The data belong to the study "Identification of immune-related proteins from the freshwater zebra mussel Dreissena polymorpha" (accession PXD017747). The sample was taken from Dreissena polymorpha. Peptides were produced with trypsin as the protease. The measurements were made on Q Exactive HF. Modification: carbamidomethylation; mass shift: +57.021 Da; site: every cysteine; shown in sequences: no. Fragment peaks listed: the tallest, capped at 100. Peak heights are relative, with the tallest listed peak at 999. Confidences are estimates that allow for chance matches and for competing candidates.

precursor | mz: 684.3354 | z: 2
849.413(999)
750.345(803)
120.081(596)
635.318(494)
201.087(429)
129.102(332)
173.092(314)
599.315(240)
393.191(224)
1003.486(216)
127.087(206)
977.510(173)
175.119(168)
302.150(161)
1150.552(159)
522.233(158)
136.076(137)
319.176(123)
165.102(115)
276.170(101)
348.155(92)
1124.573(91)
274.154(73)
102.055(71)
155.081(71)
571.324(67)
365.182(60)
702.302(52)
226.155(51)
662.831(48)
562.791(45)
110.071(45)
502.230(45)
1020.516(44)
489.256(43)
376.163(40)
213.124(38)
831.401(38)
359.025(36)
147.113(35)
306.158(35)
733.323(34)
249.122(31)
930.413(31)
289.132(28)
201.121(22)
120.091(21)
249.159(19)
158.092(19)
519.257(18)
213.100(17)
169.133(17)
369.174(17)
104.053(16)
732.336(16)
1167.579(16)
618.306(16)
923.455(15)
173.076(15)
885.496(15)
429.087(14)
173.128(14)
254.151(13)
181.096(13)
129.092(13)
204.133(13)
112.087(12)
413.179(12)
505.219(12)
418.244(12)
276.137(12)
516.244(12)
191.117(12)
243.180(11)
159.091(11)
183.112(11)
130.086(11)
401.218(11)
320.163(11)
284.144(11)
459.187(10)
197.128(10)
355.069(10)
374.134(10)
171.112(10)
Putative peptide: AEFK[Carbamyl]VDLESMR
Confidence in the match: 90%
Modifications: carbamylation on K4
Calculated mass: 1366.6551 Da
Bonds covered: 9 of 10
Protein: Fibrinogen C-terminal domain-containing protein (DPMN_008971, A0A9D4RXT6)
Species: Dreissena polymorpha
Precursor neutral mass: 1366.656 Da
Residues the ladder does not order: A1-E2
Assigned peaks: [(849.413, "y7"), (750.345, "y6"), (120.081, "imm. F"), (635.318, "y5"), (201.087, "b2"), (173.092, "a2"), (393.191, "y3"), (1003.486, "y8-NH3"), (175.119, "y1"), (1150.552, "y9-NH3"), (522.233, "y4"), (319.176, "int(FK[Carbamyl])"), (348.155, "b3"), (102.055, "imm. E"), (502.230, "b4-NH3"), (1020.516, "y8"), (376.163, "y3-NH3"), (831.401, "y7-H2O"), (306.158, "y2"), (733.323, "y6-NH3"), (289.132, "y2-NH3"), (158.092, "y1-NH3"), (519.257, "b4"), (104.053, "imm. M"), (732.336, "y6-H2O"), (1167.579, "y9"), (112.087, "imm. R-NH3"), (418.244, "int(FK[Carbamyl]V)"), (320.163, "a3")]